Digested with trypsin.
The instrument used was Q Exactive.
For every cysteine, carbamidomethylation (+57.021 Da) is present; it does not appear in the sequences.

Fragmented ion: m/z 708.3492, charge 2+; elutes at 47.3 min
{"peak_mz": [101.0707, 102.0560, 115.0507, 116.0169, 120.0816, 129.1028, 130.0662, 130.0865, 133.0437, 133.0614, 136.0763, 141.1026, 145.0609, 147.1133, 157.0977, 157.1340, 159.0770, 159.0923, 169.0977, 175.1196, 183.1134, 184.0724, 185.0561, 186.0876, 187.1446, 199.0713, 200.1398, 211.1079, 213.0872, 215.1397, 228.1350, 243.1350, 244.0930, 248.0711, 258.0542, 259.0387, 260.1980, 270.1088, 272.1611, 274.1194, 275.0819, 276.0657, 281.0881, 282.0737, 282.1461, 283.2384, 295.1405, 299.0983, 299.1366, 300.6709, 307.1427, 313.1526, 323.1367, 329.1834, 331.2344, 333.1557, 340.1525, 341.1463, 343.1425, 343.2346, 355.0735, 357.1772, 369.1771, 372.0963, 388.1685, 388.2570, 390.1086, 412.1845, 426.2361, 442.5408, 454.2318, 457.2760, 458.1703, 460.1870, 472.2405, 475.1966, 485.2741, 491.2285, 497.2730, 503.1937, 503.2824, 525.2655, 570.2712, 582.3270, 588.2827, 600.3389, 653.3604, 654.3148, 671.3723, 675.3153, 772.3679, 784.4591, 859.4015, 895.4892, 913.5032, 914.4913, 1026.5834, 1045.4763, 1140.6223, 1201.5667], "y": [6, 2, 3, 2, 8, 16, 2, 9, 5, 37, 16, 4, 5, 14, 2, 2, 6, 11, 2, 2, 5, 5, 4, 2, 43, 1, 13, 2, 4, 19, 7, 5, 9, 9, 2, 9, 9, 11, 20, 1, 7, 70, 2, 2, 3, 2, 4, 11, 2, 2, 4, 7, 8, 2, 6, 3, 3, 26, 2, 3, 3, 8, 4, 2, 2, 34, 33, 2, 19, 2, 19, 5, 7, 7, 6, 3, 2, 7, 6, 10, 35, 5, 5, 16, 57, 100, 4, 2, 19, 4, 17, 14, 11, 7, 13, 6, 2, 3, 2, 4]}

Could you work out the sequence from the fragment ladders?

The precursor at m/z 708.3492 with charge 2+ has a neutral mass of 1414.684 Da.

y-ion series, C-terminus onward, starting at 19.018 (water plus a proton):
y1 147.1133: +128.0955 = K
y2 260.1980: +113.0847 = L/I
y3 331.2344: +71.0364 = A
y4 388.2570: +57.0226 = G
y5 503.2824: +115.0254 = possibly D
y6 600.3389: +97.0565 = P
y7 671.3723: +71.0334 = A
y8 784.4591: +113.0868 = L/I
y9 913.5032: +129.0441 = E
y10 1026.5834: +113.0802 = L/I
y11 1140.6223: +114.0389 = N
Subtract the last y ion from the whole peptide (MH+): 275.07 = a gap, perhaps C(+57.02) + D

Reading from the N-terminal end, the b series starts at a proton (1.007):
b2 276.0657: +275.0584 = a gap, perhaps C(+57.02) + D
b3 390.1086: +114.0429 = N
b4 503.1937: +113.0851 = L/I

Partial sequence: [275.0584]NLELAP[115.0254]GALK. L is written for L/I.

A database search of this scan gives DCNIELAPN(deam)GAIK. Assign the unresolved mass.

Gap 275.0584 -> DC(cam) (275.058)
Gap 115.0254 -> N(deam) (115.027)
Its calculated mass is 1414.676 Da, and the precursor gives 1414.684.

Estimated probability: 99%
Peak identities: 102.0560 is immonium E; 129.1028 is y1-18; 130.0865 is y1-17; 133.0437 is immonium C(cam); 147.1133 is y1; 244.0930 is internal-N(deam)GA; 248.0711 is a2; 258.0542 is b2-18; 260.1980 is y2; 270.1088 is internal-PN(deam)G; 276.0657 is b2; 300.6709 is y6(2+); 331.2344 is y3; 341.1463 is internal-APN(deam)G; 357.1772 is internal-NIE; 372.0963 is b3-18; 388.1685 is internal-CNI; 388.2570 is y4; 390.1086 is b3; 454.2318 is internal-PN(deam)GAI; 475.1966 is a4; 503.1937 is b4; 503.2824 is y5; 600.3389 is y6; 671.3723 is y7; 784.4591 is y8; 895.4892 is y9-18; 913.5032 is y9; 1026.5834 is y10; 1140.6223 is y11